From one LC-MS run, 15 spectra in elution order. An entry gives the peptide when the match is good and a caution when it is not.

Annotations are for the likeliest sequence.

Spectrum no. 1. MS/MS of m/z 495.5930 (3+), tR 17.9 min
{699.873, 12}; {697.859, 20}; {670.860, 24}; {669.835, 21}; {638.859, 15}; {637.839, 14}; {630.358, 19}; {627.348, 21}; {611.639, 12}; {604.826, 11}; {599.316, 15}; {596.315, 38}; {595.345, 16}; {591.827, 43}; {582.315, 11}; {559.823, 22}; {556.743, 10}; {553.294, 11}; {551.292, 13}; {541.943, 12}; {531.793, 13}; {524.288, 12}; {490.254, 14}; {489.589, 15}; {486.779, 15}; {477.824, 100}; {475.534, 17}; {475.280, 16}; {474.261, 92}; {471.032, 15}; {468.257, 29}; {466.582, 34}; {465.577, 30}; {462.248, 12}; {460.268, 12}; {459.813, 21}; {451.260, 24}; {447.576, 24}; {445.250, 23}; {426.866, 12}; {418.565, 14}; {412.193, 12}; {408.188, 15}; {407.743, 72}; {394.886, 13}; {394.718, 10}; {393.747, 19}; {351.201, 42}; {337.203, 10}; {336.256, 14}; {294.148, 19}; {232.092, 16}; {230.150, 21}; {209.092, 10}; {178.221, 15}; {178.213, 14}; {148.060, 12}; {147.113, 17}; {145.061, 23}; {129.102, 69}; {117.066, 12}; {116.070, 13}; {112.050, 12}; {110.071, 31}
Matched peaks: {"y1+ +K": 147.113, "y2+ +M(ox)": 294.148, "y8++": 445.250, "y10++ +HR": 591.827, "y11++ +A": 627.348, "y11+++": 418.565, "y12++ +S": 670.860, "y12+++": 447.576, "y13+++ +G": 466.582, "b2+ +SG": 145.061, "b3+ +S": 232.092, "b11++": 531.793, "b12++ +E": 596.315, "b13++ +M(ox)": 669.835, "y1-H2O+": 129.102, "y2-CH4SO+": 230.150, "y10-CH4SO++": 559.823, "y11-CH4SO++": 595.345, "y12-CH4SO++": 638.859, "a2+": 117.066, "precursor-CH4SO+++": 474.261, "precursor-H2O+++": 489.589, "immonium H": 110.071}
Interpretation: SGSAHRPKAAVEM(ox)K - 99%
Precursor error: +0.4 ppm
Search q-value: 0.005

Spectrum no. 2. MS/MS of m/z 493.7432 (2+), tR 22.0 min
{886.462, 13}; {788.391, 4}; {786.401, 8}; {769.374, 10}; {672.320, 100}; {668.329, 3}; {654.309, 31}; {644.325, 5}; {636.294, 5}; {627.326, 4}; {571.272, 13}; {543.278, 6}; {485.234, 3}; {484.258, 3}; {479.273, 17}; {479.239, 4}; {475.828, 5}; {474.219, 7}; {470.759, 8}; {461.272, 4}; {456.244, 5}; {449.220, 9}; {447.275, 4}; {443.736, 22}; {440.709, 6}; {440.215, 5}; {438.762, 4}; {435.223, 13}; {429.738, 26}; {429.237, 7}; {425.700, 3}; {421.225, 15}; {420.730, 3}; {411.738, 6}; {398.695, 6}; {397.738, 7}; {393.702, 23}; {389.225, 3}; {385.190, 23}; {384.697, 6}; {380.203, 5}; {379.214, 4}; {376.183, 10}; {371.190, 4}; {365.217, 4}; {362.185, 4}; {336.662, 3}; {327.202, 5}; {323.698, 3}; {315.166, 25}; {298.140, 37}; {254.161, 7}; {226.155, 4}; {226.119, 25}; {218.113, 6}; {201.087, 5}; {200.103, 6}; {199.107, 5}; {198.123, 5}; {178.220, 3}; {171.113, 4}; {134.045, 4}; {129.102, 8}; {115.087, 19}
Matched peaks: {"y2+ +QA": 218.113, "y3+ +P": 315.166, "b2+ +TP": 199.107, "b3+ +K": 327.202, "b4+ +E": 456.244, "b5+ +S": 543.278, "b6+ +E": 672.320, "b6++": 336.662, "b7+ +P": 769.374, "b7++": 385.190, "b8++ +Q": 449.220, "y2-H2O+": 200.103, "y2-NH3+": 201.087, "y3-NH3+": 298.140, "b6-H2O+": 654.309, "b7-H2O++": 376.183, "b8-H2O++": 440.215, "b8-NH3++": 440.709, "a2+": 171.113, "a6+": 644.325, "precursor-NH3++": 485.234, "PQ-CO internal": 198.123, "PQ internal": 226.119, "PK internal": 226.155, "KESE internal": 474.219, "PKESE internal": 571.272, "PKESEP internal": 668.329}
Interpretation: TPKESEPQA - 99%
Precursor error: +0.2 ppm
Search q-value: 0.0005

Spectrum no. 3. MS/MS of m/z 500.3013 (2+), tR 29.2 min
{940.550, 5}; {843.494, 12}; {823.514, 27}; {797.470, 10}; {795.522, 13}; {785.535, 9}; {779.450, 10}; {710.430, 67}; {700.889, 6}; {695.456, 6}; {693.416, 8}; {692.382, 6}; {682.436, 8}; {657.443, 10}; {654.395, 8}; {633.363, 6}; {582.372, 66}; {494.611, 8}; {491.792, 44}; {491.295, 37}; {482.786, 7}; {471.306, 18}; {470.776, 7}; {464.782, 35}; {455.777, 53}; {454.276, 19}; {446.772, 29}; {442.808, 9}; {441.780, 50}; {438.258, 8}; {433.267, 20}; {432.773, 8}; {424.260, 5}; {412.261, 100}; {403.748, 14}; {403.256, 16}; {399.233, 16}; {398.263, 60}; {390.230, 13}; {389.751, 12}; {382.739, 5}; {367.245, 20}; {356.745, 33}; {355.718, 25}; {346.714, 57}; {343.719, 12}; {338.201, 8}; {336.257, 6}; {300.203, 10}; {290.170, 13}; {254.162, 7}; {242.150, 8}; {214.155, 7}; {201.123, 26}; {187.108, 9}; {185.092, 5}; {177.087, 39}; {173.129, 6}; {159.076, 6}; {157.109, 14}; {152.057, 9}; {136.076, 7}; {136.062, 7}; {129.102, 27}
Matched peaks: {"y2+ +SA": 177.087, "y3+ +L": 290.170, "y8+": 843.494, "b2+ +RP": 254.162, "b3+ +L": 367.245, "b4+ +S": 454.276, "b5+ +K": 582.372, "b6+ +Q": 710.430, "b6++": 355.718, "b7+ +L": 823.514, "b7++": 412.261, "b8++ +S": 455.777, "y2-H2O+": 159.076, "b6-H2O++": 346.714, "b7-H2O++": 403.256, "b7-NH3++": 403.748, "b8-H2O++": 446.772, "a6+": 682.436, "a7+": 795.522, "precursor-H2O++": 491.295, "precursor-NH3++": 491.792, "LS-CO internal": 173.129, "LS internal": 201.123, "QL-CO internal": 214.155, "QL internal": 242.150}
Interpretation: RPLSKQLSA - 99%
Precursor error: +0.8 ppm
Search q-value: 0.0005

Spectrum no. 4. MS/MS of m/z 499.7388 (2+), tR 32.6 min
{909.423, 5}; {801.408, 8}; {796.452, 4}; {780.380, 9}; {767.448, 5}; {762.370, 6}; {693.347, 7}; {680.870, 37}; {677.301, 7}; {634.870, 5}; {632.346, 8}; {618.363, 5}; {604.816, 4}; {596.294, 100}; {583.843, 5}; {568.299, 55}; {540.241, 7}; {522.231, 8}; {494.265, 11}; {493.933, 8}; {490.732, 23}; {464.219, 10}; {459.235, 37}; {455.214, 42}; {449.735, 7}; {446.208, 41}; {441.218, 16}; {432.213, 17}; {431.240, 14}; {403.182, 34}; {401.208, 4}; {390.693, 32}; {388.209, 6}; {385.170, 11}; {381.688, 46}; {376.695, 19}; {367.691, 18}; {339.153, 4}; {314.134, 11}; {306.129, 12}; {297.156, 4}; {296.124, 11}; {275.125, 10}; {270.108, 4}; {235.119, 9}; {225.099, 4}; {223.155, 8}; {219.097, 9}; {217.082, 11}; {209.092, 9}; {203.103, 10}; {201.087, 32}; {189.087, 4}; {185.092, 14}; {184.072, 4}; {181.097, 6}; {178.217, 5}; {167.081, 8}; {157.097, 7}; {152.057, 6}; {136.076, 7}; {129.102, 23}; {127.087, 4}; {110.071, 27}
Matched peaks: {"y2+ +EA": 219.097, "y3+ +S": 306.129, "y4+ +P": 403.182, "y5+ +H": 540.241, "y6+ +H": 677.301, "y6++": 339.153, "b2+ +(pyro)-QP": 209.092, "b4+ +LH": 459.235, "b5+ +H": 596.294, "b6+ +P": 693.347, "b7+ +S": 780.380, "b7++": 390.693, "b8+ +E": 909.423, "b8++": 455.214, "y2-H2O+": 201.087, "y4-H2O+": 385.170, "y5-H2O+": 522.231, "b7-H2O+": 762.370, "b7-H2O++": 381.688, "b8-H2O++": 446.208, "a2+": 181.097, "a4+": 431.240, "a5+": 568.299, "precursor-H2O++": 490.732, "PS-CO internal": 157.097, "PS-H2O internal": 167.081, "PS internal": 185.092, "SE-CO internal": 189.087, "SE internal": 217.082, "HP internal": 235.119, "HH internal": 275.125, "PSE-H2O internal": 296.124, "PSE internal": 314.134, "LHH internal": 388.209, "immonium H": 110.071}
Interpretation: (pyro)-QPLHHPSEA - 99%
Precursor error: +1.3 ppm
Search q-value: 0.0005

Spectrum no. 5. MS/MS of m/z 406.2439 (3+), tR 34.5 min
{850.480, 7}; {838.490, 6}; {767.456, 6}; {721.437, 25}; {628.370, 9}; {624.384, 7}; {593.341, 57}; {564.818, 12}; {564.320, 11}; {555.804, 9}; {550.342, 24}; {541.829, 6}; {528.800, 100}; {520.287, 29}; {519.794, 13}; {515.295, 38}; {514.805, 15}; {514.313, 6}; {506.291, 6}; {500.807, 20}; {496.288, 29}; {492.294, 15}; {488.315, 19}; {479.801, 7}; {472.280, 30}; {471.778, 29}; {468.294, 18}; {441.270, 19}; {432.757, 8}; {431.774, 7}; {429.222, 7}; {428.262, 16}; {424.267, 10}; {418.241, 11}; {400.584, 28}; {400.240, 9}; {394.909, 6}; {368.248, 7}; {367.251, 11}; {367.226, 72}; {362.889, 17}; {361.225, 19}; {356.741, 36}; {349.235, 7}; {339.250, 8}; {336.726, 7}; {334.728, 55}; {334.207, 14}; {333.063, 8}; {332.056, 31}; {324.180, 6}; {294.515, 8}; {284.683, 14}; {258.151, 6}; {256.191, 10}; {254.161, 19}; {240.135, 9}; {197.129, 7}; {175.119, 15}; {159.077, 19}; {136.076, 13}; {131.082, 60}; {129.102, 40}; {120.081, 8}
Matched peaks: {"y4+": 492.294, "y5+ +T": 593.341, "y6+ +K": 721.437, "y6++": 361.225, "y7+ +E": 850.480, "b2+ +RP": 254.161, "b4+ +LE": 496.288, "b5+ +K": 624.384, "b7++ +TR": 441.270, "b8++ +F": 514.805, "b3-H2O+": 349.235, "b3-H2O++": 175.119, "b4-NH3++": 240.135, "b7-NH3++": 432.757, "b8-NH3++": 506.291, "a3+": 339.250, "a4+": 468.294, "precursor-H2O+++": 400.240, "LEKT internal": 472.280, "EKTR internal": 515.295, "immonium F": 120.081}
Interpretation: RPLEKTRFVA - 99%
Precursor error: +0.9 ppm
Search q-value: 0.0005

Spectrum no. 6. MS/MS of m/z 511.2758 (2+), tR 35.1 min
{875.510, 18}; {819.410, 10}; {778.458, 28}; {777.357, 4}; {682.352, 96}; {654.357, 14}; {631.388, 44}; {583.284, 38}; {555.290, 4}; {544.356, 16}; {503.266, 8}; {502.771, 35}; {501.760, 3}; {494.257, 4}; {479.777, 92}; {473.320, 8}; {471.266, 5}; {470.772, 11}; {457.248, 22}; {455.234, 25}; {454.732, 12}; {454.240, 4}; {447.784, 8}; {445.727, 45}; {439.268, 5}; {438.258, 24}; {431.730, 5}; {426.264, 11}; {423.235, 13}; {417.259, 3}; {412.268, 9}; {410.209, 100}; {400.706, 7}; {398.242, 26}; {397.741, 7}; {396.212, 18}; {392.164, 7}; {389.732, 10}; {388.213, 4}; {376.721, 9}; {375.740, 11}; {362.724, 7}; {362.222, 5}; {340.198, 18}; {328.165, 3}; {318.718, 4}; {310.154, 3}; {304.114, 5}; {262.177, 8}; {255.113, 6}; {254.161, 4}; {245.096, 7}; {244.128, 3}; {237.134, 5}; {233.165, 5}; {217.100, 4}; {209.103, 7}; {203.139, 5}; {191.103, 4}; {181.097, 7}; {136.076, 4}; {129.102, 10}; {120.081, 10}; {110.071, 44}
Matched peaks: {"y2+ +AL": 203.139, "y3+ +H": 340.198, "y4+ +V": 439.268, "b4+": 454.240, "b5+ +E": 583.284, "b6+ +V": 682.352, "b7+ +H": 819.410, "b7++": 410.209, "b8++ +A": 445.727, "a5+": 555.290, "a6+": 654.357, "immonium H": 110.071}
Interpretation: RAPEEVHAL - 99%
Precursor error: +1.8 ppm
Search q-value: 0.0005
Apparently also in the isolation window: M(ox)PFSAGKRI, charge 2, m/z 511.78; its peaks: b2+ 245.096, b3+ 392.164, y4+ 473.320, y5+ 544.356, y6+ 631.388, y7+ 778.458, y8+ 875.510

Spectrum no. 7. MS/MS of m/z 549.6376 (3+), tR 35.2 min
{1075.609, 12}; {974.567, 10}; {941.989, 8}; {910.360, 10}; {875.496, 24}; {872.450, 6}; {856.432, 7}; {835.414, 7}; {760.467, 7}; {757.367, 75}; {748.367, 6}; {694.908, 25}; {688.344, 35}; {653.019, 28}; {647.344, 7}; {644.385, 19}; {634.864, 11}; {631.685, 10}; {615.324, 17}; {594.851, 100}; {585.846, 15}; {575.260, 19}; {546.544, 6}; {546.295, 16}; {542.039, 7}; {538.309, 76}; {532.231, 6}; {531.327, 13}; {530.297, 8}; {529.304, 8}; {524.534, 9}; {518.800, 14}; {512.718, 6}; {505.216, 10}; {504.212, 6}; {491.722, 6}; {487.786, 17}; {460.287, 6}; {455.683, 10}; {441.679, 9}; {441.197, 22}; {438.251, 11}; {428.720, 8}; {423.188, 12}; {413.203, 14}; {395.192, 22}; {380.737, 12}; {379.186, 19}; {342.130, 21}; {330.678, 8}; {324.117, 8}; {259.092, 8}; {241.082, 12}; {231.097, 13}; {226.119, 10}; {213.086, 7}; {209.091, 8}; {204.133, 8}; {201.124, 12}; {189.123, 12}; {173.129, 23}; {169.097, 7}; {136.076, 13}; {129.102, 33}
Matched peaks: {"y2+ +GK": 204.133, "y5+ +AGK": 460.287, "y6+ +A": 531.327, "y8+ +TK": 760.467, "y8++": 380.737, "y9+ +D": 875.496, "y9++": 438.251, "y10+ +V": 974.567, "y10++": 487.786, "y11+ +T": 1075.609, "y11++": 538.309, "y12++ +I": 594.851, "y13++ +V": 644.385, "y14++ +T": 694.908, "b2+ +EE": 259.092, "y1-H2O+": 129.102, "y11-H2O++": 529.304, "y12-H2O++": 585.846, "b2-H2O+": 241.082, "b3-H2O+": 342.130, "b4-H2O+": 441.197, "a2+": 231.097, "TV-CO internal": 173.129, "TV internal": 201.124}
Interpretation: EETVITVDTKAAGKGK - 99%
Precursor error: +1.4 ppm
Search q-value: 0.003

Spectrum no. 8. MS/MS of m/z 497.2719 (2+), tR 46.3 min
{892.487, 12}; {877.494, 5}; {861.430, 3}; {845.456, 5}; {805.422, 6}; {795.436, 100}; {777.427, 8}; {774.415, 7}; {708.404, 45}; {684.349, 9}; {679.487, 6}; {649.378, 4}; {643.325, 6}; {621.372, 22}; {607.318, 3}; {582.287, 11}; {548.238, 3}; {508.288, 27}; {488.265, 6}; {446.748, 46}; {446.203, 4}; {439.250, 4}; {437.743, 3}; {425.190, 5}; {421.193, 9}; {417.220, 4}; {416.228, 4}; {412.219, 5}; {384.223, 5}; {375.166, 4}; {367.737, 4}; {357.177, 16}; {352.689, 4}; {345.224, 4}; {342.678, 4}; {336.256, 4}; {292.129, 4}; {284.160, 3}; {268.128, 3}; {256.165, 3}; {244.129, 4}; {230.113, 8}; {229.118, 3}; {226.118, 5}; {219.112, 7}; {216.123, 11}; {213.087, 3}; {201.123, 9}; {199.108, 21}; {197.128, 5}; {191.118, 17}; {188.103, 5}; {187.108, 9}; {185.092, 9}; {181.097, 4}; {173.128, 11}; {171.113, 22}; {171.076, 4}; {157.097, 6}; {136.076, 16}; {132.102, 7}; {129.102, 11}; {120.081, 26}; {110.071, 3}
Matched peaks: {"y3+ +RVA": 345.224, "y4+ +Y": 508.288, "y5+ +L": 621.372, "y6+ +S": 708.404, "y7+ +S": 795.436, "y8+ +P": 892.487, "y8++": 446.748, "b2+ +TP": 199.108, "b7+": 805.422, "y7-H2O+": 777.427, "y8-H2O++": 437.743, "b2-H2O+": 181.097, "b3-H2O+": 268.128, "a2+": 171.113, "precursor-H2O++": 488.265, "PS-CO internal": 157.097, "SL-CO internal": 173.128, "PS internal": 185.092, "SL internal": 201.123, "immonium Y": 136.076}
Interpretation: TPSSLYRVA - 99%
Precursor error: +0.2 ppm
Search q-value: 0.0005

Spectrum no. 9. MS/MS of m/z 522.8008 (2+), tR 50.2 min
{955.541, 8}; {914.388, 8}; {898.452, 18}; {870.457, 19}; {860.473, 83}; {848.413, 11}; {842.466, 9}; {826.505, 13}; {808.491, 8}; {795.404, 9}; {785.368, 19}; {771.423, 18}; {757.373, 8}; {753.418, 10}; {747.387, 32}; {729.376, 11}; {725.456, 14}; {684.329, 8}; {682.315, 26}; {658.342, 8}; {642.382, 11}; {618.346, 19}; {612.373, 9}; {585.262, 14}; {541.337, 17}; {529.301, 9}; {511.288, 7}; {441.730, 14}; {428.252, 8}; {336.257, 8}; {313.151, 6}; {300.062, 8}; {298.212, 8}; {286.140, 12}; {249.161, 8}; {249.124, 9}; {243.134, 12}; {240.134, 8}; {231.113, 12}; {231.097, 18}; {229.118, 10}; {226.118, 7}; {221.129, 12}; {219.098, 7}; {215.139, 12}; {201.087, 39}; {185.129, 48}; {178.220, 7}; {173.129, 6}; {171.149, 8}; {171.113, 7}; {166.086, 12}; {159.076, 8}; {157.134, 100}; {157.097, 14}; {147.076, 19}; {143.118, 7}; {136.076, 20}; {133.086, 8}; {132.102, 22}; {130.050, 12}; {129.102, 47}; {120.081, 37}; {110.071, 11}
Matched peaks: {"y2+ +EA": 219.098, "y6+": 618.346, "y7+ +E": 747.387, "y8+ +L": 860.473, "b2+ +AL": 185.129, "b3+ +L": 298.212, "b6+ +EKG": 612.373, "b7+ +I": 725.456, "b8+ +T": 826.505, "b9+ +E": 955.541, "y2-H2O+": 201.087, "y7-H2O+": 729.376, "y8-H2O+": 842.466, "b8-H2O+": 808.491, "a2+": 157.134, "LEKG internal": 428.252}
Interpretation: ALLEKGITEA - 99%
Precursor error: +0.7 ppm
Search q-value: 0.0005

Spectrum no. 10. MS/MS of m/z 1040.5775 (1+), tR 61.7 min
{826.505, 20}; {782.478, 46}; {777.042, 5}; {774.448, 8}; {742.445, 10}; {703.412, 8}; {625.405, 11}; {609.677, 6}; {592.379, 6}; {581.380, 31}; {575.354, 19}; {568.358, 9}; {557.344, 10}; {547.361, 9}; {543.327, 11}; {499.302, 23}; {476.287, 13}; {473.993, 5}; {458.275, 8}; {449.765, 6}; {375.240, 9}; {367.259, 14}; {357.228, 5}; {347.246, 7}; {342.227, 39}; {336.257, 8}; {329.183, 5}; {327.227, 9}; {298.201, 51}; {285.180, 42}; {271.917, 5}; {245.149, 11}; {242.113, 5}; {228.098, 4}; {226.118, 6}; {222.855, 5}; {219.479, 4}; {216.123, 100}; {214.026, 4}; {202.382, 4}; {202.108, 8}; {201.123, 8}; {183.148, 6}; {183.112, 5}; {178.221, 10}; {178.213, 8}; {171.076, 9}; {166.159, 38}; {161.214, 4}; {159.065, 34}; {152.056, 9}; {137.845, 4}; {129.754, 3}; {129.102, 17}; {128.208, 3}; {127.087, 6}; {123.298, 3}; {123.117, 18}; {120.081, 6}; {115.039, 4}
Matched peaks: {"b3+ +KFV": 375.240, "b4+ +T": 476.287, "b5+ +V": 575.354, "b6+ +Q": 703.412, "b7+ +A": 774.448, "b4-H2O+": 458.275, "b5-H2O+": 557.344, "a3+": 347.246, "a5+": 547.361, "immonium F": 120.081}
Interpretation: KFVTVQATF - 90%
Precursor error: -0.0 ppm
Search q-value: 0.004

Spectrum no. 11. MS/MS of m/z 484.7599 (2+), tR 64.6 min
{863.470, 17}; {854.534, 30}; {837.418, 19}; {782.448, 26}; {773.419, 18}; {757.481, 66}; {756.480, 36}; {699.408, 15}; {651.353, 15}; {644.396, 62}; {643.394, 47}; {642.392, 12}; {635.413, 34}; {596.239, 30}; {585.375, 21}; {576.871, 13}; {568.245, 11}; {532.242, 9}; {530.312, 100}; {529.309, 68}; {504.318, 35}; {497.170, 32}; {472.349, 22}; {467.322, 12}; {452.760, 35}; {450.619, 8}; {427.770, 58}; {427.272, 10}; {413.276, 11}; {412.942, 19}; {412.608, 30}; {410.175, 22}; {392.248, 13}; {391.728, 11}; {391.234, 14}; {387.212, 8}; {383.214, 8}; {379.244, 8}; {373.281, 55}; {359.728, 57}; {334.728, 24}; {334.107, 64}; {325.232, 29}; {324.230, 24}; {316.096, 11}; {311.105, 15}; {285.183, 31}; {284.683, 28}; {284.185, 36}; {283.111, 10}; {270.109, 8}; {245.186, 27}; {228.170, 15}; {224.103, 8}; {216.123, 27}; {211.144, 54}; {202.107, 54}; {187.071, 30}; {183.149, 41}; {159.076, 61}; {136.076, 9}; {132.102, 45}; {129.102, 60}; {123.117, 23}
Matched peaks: {"y1+ +I": 132.102, "y2+ +L": 245.186, "y3+ +K": 373.281, "y4+ +V": 472.349, "y5+ +Y": 635.413, "y6+ +M(ox)": 782.448, "y6++": 391.728, "b2+ +DA": 187.071, "b3+ +M(ox)": 334.107, "b4+ +Y": 497.170, "b5+ +V": 596.239, "b7+ +KL": 837.418, "y6-CH4SO++": 359.728, "y6-NH3++": 383.214, "b3-CH4SO+": 270.109, "b3-H2O+": 316.096, "b5-CH4SO+": 532.242, "b7-CH4SO+": 773.419, "a2+": 159.076, "a5+": 568.245, "precursor-CH4SO++": 452.760, "YVK internal": 391.234, "M(ox)YV internal": 410.175, "YVKL internal": 504.318, "immonium Y": 136.076}
Interpretation: DAM(ox)YVKLI - 99%
Precursor error: +0.4 ppm
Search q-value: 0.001

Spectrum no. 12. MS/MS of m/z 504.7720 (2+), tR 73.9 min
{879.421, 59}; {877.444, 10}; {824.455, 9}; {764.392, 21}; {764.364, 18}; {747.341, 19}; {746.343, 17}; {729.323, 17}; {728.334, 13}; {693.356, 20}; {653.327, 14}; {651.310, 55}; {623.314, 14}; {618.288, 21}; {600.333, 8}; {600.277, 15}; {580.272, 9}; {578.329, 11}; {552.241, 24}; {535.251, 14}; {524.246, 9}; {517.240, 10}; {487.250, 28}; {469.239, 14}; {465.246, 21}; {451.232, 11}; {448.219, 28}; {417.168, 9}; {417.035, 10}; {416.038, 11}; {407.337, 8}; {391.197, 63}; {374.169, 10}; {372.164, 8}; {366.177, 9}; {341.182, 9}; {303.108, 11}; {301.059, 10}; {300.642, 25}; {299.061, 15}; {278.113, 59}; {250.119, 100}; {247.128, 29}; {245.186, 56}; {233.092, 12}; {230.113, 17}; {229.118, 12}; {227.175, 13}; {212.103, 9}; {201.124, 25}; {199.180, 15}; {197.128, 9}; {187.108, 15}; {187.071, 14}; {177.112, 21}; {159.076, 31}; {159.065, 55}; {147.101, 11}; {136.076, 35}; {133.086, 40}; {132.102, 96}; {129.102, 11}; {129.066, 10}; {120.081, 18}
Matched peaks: {"y1+ +L": 132.102, "y2+ +L": 245.186, "b2+ +NY": 278.113, "b3+ +L": 391.197, "b4+ +G": 448.219, "b5+ +S": 535.251, "b7+ +TQ": 764.364, "b8+ +L": 877.444, "y2-H2O+": 227.175, "y6-H2O+": 600.333, "b3-NH3+": 374.169, "b5-H2O+": 517.240, "b6-H2O+": 618.288, "b7-H2O+": 746.343, "a2+": 250.119, "immonium Y": 136.076}
Interpretation: NYLGSTQLL - 99%
Precursor error: +0.7 ppm
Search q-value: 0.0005
Apparently also in the isolation window: DALDHVIDI, charge 2, m/z 505.76; its peaks: b2+ 187.071, y2+ 247.128, b5+ 552.241, b6+ 651.310, b7+ 764.392, y7+ 824.455, b8+ 879.421

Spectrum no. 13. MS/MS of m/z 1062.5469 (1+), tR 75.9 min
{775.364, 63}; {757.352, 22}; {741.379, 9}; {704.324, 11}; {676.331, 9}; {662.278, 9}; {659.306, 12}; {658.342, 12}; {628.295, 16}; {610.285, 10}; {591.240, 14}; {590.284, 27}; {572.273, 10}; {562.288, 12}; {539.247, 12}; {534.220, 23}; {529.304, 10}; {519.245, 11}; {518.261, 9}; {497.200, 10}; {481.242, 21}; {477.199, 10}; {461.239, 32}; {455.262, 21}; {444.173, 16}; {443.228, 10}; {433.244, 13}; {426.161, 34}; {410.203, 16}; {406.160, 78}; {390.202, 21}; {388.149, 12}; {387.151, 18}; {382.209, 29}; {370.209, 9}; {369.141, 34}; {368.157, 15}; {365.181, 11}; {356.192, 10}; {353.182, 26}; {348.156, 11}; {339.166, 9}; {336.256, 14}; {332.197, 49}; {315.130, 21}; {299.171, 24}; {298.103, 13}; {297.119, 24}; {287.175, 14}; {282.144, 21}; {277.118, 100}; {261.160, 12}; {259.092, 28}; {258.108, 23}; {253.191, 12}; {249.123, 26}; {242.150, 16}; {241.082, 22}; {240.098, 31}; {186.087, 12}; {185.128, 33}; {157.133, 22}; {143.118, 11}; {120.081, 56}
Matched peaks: {"b2+ +AL": 185.128, "b3+ +F": 332.197, "b4+ +E": 461.239, "b5+ +E": 590.284, "b7+ +QG": 775.364, "b5-H2O+": 572.273, "b7-H2O+": 757.352, "a2+": 157.133, "a4+": 433.244, "a5+": 562.288, "EQG-H2O internal": 297.119, "QGI internal": 299.171, "EQG internal": 315.130, "QGIG internal": 356.192, "EEQ-H2O internal": 369.141, "EEQ internal": 387.151, "FEE-H2O internal": 388.149, "LFE internal": 390.202, "FEE internal": 406.160, "EEQG internal": 444.173, "LFEE internal": 519.245, "FEEQ internal": 534.220, "immonium F": 120.081}
Interpretation: ALFEEQGIGV - 98%
Precursor error: +0.3 ppm
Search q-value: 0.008

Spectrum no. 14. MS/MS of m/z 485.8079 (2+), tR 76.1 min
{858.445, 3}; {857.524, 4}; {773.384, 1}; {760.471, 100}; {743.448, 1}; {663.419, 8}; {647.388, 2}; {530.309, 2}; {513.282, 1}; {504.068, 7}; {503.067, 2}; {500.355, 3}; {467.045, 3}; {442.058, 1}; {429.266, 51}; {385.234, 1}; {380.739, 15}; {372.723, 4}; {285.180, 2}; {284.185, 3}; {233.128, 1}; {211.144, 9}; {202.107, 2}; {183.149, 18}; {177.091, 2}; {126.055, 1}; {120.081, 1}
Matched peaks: {"y4+": 500.355, "y5+ +Y": 663.419, "y6+ +P": 760.471, "y6++": 380.739, "y7+ +P": 857.524, "y7++": 429.266, "b2+ +LP": 211.144, "y6-NH3+": 743.448, "a2+": 183.149, "PYLR internal": 530.309}
Interpretation: LPPYLRVI - 99%
Precursor error: +0.1 ppm
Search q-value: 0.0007

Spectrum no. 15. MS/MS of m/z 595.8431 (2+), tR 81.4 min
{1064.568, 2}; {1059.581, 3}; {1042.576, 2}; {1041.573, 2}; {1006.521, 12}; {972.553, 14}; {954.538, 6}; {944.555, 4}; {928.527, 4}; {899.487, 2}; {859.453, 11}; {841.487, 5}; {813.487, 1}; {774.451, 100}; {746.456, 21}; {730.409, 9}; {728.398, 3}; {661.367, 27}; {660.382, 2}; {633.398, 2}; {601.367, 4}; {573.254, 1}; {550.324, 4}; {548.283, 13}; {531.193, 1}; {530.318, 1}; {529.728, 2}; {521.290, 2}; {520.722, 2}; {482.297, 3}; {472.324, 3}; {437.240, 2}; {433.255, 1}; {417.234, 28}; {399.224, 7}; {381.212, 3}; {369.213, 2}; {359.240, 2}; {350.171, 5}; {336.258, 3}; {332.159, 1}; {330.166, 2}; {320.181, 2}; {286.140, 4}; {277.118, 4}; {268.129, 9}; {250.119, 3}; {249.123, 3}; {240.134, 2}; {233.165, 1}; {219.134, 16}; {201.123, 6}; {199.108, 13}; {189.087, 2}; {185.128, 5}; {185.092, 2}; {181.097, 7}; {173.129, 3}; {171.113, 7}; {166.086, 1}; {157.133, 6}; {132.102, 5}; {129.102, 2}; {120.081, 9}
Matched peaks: {"y1+ +L": 132.102, "y2+ +S": 219.134, "y3+ +T": 320.181, "y4+ +P": 417.234, "y5+ +L": 530.318, "b3+ +RYI": 433.255, "b4+ +D": 548.283, "b5+ +L": 661.367, "b6+ +L": 774.451, "b8+ +PT": 972.553, "b9+ +S": 1059.581, "y2-H2O+": 201.123, "y4-H2O+": 399.224, "b8-H2O+": 954.538, "b9-H2O+": 1041.573, "b9-H2O++": 521.290, "a6+": 746.456, "a8+": 944.555, "PT-CO internal": 171.113, "PT-H2O internal": 181.097, "TS internal": 189.087, "PT internal": 199.108, "PTS-H2O internal": 268.129, "PTS internal": 286.140, "b9-H2O+ 13C": 1042.576}
Interpretation: RYIDLLPTSL - 50%; else RYIDLIPTSL - 50%
These differ only by I and L, which have the same mass.
Apparently also in the isolation window: ALFEEELARL, charge 2, m/z 595.82; its peaks: b2+ 185.128, y3+ 359.240, y4+ 472.324, y5+ 601.367, y6+ 730.409, y7+ 859.453, y8+ 1006.521

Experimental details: The specimen is from Homo sapiens. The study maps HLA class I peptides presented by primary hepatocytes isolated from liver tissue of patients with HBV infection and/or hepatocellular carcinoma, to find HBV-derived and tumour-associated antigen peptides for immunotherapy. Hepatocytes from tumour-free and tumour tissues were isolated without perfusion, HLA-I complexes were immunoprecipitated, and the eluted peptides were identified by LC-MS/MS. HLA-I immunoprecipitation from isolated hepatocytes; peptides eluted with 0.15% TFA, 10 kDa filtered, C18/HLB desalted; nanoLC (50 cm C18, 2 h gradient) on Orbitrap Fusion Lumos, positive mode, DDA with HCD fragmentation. Take into account that no protease digestion was applied to these peptides. Spectra were acquired by HCD fragmentation; the instrument was Orbitrap Fusion Lumos.